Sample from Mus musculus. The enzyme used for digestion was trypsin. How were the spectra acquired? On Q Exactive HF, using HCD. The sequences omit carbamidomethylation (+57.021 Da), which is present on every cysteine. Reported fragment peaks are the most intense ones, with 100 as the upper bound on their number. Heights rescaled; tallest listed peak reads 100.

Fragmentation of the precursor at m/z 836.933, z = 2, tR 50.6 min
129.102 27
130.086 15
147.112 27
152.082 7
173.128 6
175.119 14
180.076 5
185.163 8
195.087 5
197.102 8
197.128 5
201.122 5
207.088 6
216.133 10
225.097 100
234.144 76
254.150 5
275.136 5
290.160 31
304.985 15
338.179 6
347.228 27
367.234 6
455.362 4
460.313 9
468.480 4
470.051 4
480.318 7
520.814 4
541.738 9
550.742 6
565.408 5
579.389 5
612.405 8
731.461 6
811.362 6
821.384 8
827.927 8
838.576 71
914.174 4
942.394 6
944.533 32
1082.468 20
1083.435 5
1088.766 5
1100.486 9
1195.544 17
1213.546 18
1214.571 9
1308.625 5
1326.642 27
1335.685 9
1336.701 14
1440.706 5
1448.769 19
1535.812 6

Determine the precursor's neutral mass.
Result 1671.851 Da; calc: (m/z − 1.00728) × 2.

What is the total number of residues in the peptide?
Number of residues: 18.

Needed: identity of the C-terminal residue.
It is lysine (K).

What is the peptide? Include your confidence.
HSLGGGTGSGMGTLLISK - 99%

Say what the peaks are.
y1 147.112, y2 234.144, y3 347.228, y4 460.313, y7 731.461, y15 1335.685, y16 1448.769, y17 1535.812, b2 225.097, b3 338.179, b10 811.362, b11 942.394, b13 1100.486, b13²⁺ 550.742, b14 1213.546, b15 1326.642, y1-H2O 129.102, y1-NH3 130.086, y2-H2O 216.133, b2-H2O 207.088, b13-H2O 1082.468, b13-H2O²⁺ 541.738, b14-H2O 1195.544, b15-H2O 1308.625, a2 197.102, parent-H2O²⁺ 827.927, internal SL-CO 173.128, internal SL 201.122

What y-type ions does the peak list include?
y1, y2, y3, y4, y7, y15, y16 and y17.